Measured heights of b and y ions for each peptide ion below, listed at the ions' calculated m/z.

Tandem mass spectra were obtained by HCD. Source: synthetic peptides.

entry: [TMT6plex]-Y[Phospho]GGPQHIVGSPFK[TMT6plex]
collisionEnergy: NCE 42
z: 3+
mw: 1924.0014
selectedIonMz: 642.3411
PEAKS
- 310.702; 2% "y3²⁺"
- 376.276; 38% "y1"
- 473.200; 7% "b1"
- 475.210; 31% "b6²⁺"
- 523.344; 8% "y2"
- 530.221; 5% "b2"
- 531.752; 4% "b7²⁺"
- 587.243; 45% "b3"
- 620.397; 39% "y3"
- 684.296; 7% "b4"
- 707.429; 10% "y4"
- 764.450; 29% "y5"
- 812.354; 100% "b5"
- 863.519; 26% "y6"
- 949.413; 4% "b6"
- 976.603; 4% "y7"

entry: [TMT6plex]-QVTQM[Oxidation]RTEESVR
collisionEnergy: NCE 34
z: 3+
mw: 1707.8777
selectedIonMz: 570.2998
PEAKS
- 175.119; 100% "y1"
- 274.187; 7% "y2"
- 358.229; 24% "b1"
- 360.680; 3% "y6²⁺"
- 361.219; 47% "y3"
- 438.730; 16% "y7²⁺"
- 457.297; 24% "b2"
- 490.262; 32% "y4"
- 495.274; 12% "b6²⁺"
- 512.248; 4% "y8²⁺"
- 558.345; 20% "b3"
- 610.319; 23% "b8²⁺"
- 619.305; 23% "y5"
- 626.801; 3% "y10²⁺"
- 674.840; 30% "b9²⁺"
- 676.335; 8% "y11²⁺"
- 718.356; 37% "b10²⁺"
- 720.352; 28% "y6"
- 767.890; 27% "b11²⁺"

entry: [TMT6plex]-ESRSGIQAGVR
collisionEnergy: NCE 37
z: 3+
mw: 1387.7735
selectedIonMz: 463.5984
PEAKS
- 175.119; 97% "y1"
- 301.677; 23% "b3²⁺"
- 331.209; 23% "y3"
- 345.193; 5% "b4²⁺"
- 359.213; 23% "b1"
- 373.703; 7% "b5²⁺"
- 402.246; 36% "y4"
- 430.245; 10% "b6²⁺"
- 446.245; 7% "b2"
- 472.275; 5% "y9²⁺"
- 494.275; 36% "b7²⁺"
- 515.791; 71% "y10²⁺"
- 529.793; 23% "b8²⁺"
- 530.305; 62% "y5"
- 558.304; 100% "b9²⁺"
- 607.838; 25% "b10²⁺"
- 643.389; 7% "y6"
- 700.410; 18% "y7"
- 787.442; 21% "y8"
- 1115.601; 8% "b9"

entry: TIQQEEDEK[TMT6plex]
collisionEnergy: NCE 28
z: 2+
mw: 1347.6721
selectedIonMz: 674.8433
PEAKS
- 215.139; 36% "b2"
- 343.198; 24% "b3"
- 376.276; 71% "y1"
- 439.719; 2% "y5²⁺"
- 471.256; 9% "b4"
- 503.748; 3% "y6²⁺"
- 505.318; 80% "y2"
- 567.777; 13% "y7²⁺"
- 600.299; 7% "b5"
- 620.345; 100% "y3"
- 624.319; 1% "y8²⁺"
- 729.341; 1% "b6"
- 749.388; 99% "y4"
- 878.430; 100% "y5"
- 1006.489; 68% "y6"
- 1134.548; 29% "y7"

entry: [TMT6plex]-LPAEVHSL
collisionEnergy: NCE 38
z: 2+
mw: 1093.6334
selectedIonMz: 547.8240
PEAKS
- 110.071; 100% "imm H"
- 132.102; 1% "y1"
- 219.134; 4% "y2"
- 343.254; 35% "b1"
- 356.193; 14% "y3"
- 438.761; 12% "b6²⁺"
- 440.307; 1% "b2"
- 455.261; 2% "y4"
- 482.277; 9% "b7²⁺"
- 511.344; 8% "b3"
- 640.387; 69% "b4"
- 739.455; 48% "b5"
- 752.394; 2% "y7"

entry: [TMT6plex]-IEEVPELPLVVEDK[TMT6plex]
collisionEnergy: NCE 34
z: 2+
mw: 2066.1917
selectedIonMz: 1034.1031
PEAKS
- 343.254; 20% "b1"
- 376.276; 58% "y1"
- 472.297; 24% "b2"
- 491.303; 15% "y2"
- 601.339; 100% "b3"
- 620.345; 18% "y3"
- 700.408; 80% "b4"
- 719.414; 18% "y4"
- 797.461; 1% "b5"
- 818.482; 9% "y5"
- 926.503; 21% "b6"
- 931.566; 2% "y6"
- 1028.619; 37% "y7"
- 1039.587; 21% "b7"
- 1141.703; 7% "y8"
- 1249.724; 3% "b9"
- 1270.746; 2% "y9"
- 1348.792; 4% "b10"
- 1367.798; 41% "y10"
- 1466.867; 4% "y11"
- 1595.909; 2% "y12"
- 1691.931; 2% "b13"
- 1724.952; 2% "y13"

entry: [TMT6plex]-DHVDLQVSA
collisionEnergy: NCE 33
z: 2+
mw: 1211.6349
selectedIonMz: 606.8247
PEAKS
- 177.087; 9% "y2"
- 276.155; 3% "y3"
- 345.197; 2% "b1"
- 348.679; 37% "b4²⁺"
- 404.214; 1% "y4"
- 405.221; 33% "b5²⁺"
- 469.251; 100% "b6²⁺"
- 482.256; 7% "b2"
- 518.785; 12% "b7²⁺"
- 562.301; 4% "b8²⁺"
- 581.324; 9% "b3"
- 696.351; 17% "b4"
- 809.435; 19% "b5"
- 937.494; 14% "b6"
- 1036.562; 2% "b7"

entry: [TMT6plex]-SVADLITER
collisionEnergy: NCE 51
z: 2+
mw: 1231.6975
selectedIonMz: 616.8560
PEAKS
- 175.119; 47% "y1"
- 304.162; 5% "y2"
- 317.202; 27% "b1"
- 405.209; 4% "y3"
- 416.271; 17% "b2"
- 487.308; 14% "b3"
- 518.293; 2% "y4"
- 602.335; 100% "b4"
- 631.377; 11% "y5"
- 715.419; 7% "b5"